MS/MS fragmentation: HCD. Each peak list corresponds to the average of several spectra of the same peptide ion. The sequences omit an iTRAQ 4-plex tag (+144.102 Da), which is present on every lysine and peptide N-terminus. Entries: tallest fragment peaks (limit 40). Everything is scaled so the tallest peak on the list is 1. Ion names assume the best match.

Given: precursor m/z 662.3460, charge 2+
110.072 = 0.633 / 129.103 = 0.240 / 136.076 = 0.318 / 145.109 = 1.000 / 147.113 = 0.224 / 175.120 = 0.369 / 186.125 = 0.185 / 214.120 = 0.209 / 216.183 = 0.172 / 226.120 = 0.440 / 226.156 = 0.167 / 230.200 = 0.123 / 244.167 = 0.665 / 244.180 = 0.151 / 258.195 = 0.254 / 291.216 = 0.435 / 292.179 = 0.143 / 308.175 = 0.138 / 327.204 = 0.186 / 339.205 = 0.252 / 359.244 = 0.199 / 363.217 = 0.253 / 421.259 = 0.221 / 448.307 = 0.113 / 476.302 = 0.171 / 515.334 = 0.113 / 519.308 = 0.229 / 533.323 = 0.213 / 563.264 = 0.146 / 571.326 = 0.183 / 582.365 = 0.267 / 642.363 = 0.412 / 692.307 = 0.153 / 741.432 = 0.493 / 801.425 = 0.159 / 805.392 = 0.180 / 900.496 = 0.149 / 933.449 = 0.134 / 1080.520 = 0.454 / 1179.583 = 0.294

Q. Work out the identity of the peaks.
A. intact tag at 145.109, y(1)+ at 175.120, a(1)+ at 216.183, b(1)+ at 244.180, b(3)+ at 519.308, y(4)+ at 563.264, y(5)+ at 692.307, y(6)+ at 805.392, y(7)+ at 933.449, y(8)+ at 1080.520

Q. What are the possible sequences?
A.
  VFQIEEQMR	0.99

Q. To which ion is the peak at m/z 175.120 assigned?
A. You are looking at y(1)+ at m/z 175.120, which corresponds to the last residue (R), charge 1+.